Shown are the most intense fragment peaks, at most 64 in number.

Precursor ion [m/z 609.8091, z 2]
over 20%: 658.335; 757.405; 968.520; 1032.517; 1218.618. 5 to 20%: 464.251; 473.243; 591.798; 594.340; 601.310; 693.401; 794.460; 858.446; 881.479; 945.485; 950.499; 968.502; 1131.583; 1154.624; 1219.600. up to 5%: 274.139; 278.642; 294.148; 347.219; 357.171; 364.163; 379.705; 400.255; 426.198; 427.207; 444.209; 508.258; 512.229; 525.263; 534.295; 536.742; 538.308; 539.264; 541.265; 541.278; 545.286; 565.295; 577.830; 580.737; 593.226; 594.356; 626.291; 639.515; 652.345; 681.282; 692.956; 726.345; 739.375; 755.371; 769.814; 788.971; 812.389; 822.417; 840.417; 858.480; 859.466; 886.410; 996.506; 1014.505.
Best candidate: SVSSTVGHGLM[Oxidation]K (very high, 99%)
Molecular formula: C50H87N15O18S; Mass error: -3.1 ppm; Backbone bonds with an ion: 10 of 11
Peak annotations:
274.14	b3
294.15	y2
400.26	y4-CH4SO
444.21	b5-H2O
464.25	y4
473.24	y9(2+)
601.31	y5
658.34	y6
693.40	y7-CH4SO
755.37	b8
757.41	y7
812.39	b9
858.45	y8
881.48	y9-CH4SO
945.49	y9
968.52	y10-CH4SO
1014.51	y10-H2O
1032.52	y10
1131.58	y11
1218.62	p

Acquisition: Sample origin: Chryseobacterium nematophagum. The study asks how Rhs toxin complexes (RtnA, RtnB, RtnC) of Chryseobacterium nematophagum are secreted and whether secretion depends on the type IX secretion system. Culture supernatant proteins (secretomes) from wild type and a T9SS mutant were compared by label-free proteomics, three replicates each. Conditions of this sample: material: culture supernatant (secreted proteins); genotype: wild type; time: overnight culture; extract: TCA precipitation. Protease for the digest: trypsin. Measurements were performed with timsTOF HT as the instrument.